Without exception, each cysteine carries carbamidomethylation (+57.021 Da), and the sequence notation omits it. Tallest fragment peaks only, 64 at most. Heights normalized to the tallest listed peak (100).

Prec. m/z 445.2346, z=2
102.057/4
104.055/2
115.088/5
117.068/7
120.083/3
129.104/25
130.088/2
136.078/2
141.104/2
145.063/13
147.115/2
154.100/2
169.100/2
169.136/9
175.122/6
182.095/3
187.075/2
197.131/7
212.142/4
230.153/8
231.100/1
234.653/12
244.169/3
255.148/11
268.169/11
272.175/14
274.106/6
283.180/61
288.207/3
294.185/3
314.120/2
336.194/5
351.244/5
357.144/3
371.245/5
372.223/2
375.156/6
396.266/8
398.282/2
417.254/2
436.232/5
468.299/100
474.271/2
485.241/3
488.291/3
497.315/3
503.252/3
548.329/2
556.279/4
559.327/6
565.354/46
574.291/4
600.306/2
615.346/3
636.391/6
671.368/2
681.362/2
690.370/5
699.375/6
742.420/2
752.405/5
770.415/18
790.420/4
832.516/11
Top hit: QAMAAEIR
Probability: 90%
Mods: none; Mass error: +6.6 ppm; Share of listed intensity explained: 8%; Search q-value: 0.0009; Source protein: Glycosyltransferase family 4 protein (RAK27_07430, A0AAW9JV64); Residues: 291-298; Neutral mass: 888.455 Da; Order not shown by the fragments: Q1-A2
Explained peaks:
- y1, 175.122
- y2, 288.207
- y3, 417.254
- y4, 488.291
- y5, 559.327
- y6, 690.370
- b2-H2O, 182.095
- b3-NH3, 314.120
- precursor-H2O++, 436.232
- E immonium, 102.057
- M immonium, 104.055
Likely co-fragmented peptide: SGETKPVAPPVPR, 3+, precursor 445.59. Ions: b2 145.063, y2 272.175, b3 274.106, y3 371.245, b4 375.156, y4 468.299, b5 503.252, y5 565.354, b6 600.306, y6 636.391, b7 699.375, b8 770.415, y8 832.516

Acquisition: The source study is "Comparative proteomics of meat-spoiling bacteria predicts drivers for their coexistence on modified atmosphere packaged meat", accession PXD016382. Conditions of this sample: material: bacterial cells; medium: meat simulation medium; time: exponential growth phase. The peptides result from digestion with trypsin. Fragment spectra were generated by HCD and measured on Q Exactive HF-X.